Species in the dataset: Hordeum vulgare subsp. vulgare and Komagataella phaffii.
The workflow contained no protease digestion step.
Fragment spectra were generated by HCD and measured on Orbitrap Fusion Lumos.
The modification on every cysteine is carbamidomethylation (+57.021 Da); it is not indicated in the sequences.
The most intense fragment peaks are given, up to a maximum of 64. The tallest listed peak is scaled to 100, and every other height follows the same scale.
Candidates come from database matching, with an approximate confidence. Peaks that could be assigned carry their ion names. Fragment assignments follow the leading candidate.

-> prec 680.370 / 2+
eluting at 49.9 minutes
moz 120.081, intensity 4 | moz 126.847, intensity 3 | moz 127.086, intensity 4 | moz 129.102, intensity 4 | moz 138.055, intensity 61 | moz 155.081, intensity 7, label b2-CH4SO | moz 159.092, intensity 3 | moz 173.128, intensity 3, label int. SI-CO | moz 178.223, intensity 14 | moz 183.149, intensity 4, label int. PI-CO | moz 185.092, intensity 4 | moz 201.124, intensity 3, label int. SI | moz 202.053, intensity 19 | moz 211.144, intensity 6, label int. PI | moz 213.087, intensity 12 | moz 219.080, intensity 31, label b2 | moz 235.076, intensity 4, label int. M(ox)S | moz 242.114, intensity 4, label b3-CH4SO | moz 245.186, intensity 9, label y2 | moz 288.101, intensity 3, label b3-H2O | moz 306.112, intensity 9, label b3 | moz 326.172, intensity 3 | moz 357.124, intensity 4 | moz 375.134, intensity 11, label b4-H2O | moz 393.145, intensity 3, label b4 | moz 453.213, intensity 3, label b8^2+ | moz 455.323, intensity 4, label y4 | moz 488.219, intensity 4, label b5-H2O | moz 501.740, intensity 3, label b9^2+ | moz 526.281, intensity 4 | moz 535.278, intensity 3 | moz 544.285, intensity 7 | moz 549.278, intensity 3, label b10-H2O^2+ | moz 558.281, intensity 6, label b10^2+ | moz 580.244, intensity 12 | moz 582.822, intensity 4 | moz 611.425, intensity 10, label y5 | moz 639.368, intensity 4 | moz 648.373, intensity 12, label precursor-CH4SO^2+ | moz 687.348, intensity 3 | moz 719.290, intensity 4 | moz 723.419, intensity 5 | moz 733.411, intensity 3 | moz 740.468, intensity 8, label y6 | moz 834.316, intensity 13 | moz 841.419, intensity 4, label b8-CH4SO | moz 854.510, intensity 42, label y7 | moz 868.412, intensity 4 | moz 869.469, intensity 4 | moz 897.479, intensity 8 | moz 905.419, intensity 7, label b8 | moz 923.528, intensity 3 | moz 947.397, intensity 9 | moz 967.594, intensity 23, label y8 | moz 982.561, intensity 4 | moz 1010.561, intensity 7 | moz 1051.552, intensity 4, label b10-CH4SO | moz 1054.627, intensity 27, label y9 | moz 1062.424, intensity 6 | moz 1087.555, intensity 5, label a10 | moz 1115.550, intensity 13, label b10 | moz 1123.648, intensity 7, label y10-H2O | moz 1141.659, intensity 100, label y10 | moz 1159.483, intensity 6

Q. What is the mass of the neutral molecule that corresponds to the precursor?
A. In daltons, 1358.725, from (m/z − 1.00728) × 2.

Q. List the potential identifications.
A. AM(ox)SSINERPIIL (99%)

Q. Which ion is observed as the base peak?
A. Peak at m/z 1141.659, assigned y10: the last 10 residues (SSINERPIIL), charge 1+.